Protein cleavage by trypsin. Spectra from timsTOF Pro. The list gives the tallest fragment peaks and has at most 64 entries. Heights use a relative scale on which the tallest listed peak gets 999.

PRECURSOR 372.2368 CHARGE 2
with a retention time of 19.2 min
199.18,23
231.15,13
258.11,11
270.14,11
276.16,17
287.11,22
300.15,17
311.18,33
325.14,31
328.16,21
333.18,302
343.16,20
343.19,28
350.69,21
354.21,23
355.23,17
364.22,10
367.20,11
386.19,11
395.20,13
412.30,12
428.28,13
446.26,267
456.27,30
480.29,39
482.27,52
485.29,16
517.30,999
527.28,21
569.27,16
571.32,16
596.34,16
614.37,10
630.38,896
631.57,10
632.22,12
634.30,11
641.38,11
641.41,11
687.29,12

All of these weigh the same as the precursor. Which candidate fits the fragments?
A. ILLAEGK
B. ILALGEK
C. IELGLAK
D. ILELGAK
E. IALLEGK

The peptide is ILALGEK (B). Series b and y, matched ions: 3 for A, 5 for B, 1 for C, 2 for D and 3 for E.

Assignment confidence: 99%
Marked peaks:
276.16  y2
333.18  y3
446.26  y4
517.30  y5
630.38  y6
355.23  internal LALG